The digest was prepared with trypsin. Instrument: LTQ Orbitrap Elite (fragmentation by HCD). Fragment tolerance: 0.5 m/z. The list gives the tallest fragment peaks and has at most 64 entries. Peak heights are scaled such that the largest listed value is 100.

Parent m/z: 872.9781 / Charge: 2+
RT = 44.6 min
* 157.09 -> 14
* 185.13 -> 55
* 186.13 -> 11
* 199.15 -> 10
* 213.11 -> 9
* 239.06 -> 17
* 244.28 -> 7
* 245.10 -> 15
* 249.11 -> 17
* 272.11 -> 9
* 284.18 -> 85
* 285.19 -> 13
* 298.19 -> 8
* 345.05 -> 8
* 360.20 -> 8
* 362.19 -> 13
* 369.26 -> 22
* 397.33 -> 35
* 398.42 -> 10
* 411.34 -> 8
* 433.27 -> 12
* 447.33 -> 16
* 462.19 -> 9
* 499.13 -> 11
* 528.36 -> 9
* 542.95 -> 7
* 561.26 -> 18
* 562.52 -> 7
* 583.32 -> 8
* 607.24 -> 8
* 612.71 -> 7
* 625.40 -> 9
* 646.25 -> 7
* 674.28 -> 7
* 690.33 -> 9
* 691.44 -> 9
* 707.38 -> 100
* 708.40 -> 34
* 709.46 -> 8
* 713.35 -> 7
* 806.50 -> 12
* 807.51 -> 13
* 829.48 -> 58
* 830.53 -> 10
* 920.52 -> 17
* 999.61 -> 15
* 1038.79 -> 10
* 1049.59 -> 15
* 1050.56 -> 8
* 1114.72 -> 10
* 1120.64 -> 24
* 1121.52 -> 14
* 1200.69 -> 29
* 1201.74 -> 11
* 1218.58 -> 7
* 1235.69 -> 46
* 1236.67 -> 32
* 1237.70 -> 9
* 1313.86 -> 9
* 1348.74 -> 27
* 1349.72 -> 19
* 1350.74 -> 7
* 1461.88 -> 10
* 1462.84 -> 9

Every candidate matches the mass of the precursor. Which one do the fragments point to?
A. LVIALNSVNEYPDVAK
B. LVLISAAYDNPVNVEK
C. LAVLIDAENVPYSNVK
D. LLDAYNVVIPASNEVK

Best fit: C
Compare the matched b and y ions: 7 for A, 1 for B, 16 for C and 2 for D.

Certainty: firm
Peak annotations:
  157.09 a2
  185.13 b2
  284.18 b3
  360.20 y3
  369.26 a4
  397.33 b4
  398.42 b4 isotope
  447.33 y4
  625.40 b6
  690.33 y6-NH3
  707.38 y6
  708.40 y6 isotope
  806.50 y7
  807.51 b8-H2O
  920.52 y8
  1049.59 y9
  1050.56 y9 isotope
  1120.64 y10
  1121.52 y10 isotope
  1218.58 y11-NH3
  1235.69 y11
  1236.67 y11 isotope
  1348.74 y12
  1349.72 y12 isotope
  1461.88 y13
  1462.84 y13 isotope